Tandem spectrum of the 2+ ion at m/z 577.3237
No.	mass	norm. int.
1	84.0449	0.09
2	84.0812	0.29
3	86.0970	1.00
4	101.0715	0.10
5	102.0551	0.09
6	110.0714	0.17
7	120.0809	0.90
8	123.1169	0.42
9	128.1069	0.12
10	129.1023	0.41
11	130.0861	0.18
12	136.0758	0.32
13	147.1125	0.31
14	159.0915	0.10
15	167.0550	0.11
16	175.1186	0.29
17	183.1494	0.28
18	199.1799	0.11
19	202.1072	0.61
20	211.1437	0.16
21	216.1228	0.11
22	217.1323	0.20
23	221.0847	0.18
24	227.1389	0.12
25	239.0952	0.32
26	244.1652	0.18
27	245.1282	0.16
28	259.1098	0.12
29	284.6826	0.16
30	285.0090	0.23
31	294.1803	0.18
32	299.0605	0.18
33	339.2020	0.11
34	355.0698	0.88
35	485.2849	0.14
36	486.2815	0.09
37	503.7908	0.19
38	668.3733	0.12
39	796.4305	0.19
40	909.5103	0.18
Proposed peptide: FPLQFQVFK, confident
Formula: C59H84N12O12
Calculated monoisotopic mass: 1152.6332 Da
Precursor mass error: -0.3 ppm
Intensity explained: 46%
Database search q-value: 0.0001
Protein: Calpain-13 (Capn13, Q3UW68)
Residues: 398-406
Protein's organism: Mus musculus
Measured neutral mass: 1152.633 Da
Residues the ladder does not order: F5-V7
Peaks accounted for:
mz,ion
84.04,imm. Q-17
84.08,imm. K-17
86.10,imm. L/I
101.07,imm. Q
120.08,imm. F
129.10,y1-18
130.09,y1-17
147.11,y1
217.13,a2
245.13,b2
294.18,y2
339.20,internal-PLQ
503.79,y8^2
668.37,y5
796.43,y6
909.51,y7

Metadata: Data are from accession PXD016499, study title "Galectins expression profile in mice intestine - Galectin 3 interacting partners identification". organism=Mus musculus. The sample: strain: C57BL/6; material: jejunum enterocytes. Proteolytic enzyme: trypsin. The technique used to fragment the peptides was HCD.